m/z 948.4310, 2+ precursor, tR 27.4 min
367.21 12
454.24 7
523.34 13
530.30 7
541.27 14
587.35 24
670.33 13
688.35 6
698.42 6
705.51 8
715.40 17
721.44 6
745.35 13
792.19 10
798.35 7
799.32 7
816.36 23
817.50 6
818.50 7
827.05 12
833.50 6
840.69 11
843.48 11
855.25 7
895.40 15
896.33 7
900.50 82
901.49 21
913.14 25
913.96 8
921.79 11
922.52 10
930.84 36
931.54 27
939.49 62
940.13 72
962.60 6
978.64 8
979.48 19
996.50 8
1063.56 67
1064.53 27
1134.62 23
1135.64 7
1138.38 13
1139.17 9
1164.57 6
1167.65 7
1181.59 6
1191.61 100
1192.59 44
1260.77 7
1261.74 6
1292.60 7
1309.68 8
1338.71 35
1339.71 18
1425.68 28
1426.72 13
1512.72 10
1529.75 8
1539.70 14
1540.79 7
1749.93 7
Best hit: QDLNSFGAYGQQGYGYK - 99%
Formula: C85H118N22O28
Theoretical neutral mass: 1894.8486 Da
Precursor mass error: -0.6 ppm
Intensity explained: 69%
Backbone bonds with an ion: 12 of 16
What each peak is: 367.21: y3, 454.24: b4-NH3, 541.27: b5-NH3, 587.35: y5, 688.35: b6-NH3, 698.42: y6-NH3, 705.51: b6, 715.40: y6, 745.35: b7-NH3, 816.36: b8-NH3, 817.50: b8-NH3 isotope, 827.05: y15^2+, 833.50: b8, 843.48: y7, 900.50: y8, 901.49: y8 isotope, 939.49: precursor-H2O^2+, 978.64: b9-H2O, 979.48: b9-NH3, 996.50: b9, 1063.56: y9, 1064.53: y9 isotope, 1134.62: y10, 1135.64: y10 isotope, 1164.57: b11-NH3, 1181.59: b11, 1191.61: y11, 1192.59: y11 isotope, 1292.60: b12-NH3, 1309.68: b12, 1338.71: y12, 1339.71: y12 isotope, 1425.68: y13, 1426.72: y13 isotope, 1512.72: b14-NH3, 1529.75: b14, 1539.70: y14, 1540.79: y14 isotope

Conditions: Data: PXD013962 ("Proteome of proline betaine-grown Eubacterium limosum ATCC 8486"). Species: Eubacterium limosum. The sample: strain: ATCC 8486; material: cells; medium: defined medium with 50 mM proline betaine; treatment: growth substrate proline betaine. Cleaved with trypsin. Spectrometer: Orbitrap Fusion. Fragment masses are of low resolution, good to about 0.5 m/z.